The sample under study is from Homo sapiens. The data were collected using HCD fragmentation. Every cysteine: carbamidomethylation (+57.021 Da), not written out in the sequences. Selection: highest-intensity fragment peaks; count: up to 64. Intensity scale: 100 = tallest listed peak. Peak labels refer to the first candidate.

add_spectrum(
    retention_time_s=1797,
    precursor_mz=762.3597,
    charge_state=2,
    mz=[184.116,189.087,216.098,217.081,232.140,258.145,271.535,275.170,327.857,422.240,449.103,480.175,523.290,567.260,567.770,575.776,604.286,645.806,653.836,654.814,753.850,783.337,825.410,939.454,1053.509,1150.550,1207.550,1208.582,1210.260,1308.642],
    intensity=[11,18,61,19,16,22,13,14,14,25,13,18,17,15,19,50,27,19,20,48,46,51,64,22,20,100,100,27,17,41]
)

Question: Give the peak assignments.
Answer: 216.10 [b2+]; 258.15 [y2-NH3+]; 275.17 [y2+]; 422.24 [y3+]; 523.29 [y4+]; 567.26 [b6-H2O+]; 575.78 [y10++]; 604.29 [y11++]; 645.81 [y12-H2O++]; 654.81 [y12++]; 753.85 [prec-NH3++]; 825.41 [y7+]; 939.45 [y8+]; 1053.51 [y9+]; 1150.55 [y10+]; 1207.55 [y11+]; 1308.64 [y12+]

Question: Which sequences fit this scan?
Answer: {"TNTGPNNSNTTFQK": "99%"}

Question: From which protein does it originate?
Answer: Bcl-2-associated transcription factor 1 (BCLAF1, Q9NYF8), residues 815 to 828.

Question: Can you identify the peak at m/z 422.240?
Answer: Assignment for m/z 422.240: y3+, i.e. the last 3 residues (FQK), charge 1+.

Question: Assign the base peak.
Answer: The peak at m/z 1150.550 belongs to y10+, i.e. the last 10 residues (PNNSNTTFQK), charge 1+.

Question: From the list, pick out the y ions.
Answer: y2, y3, y4, y7, y8, y9, y10, y11 and y12.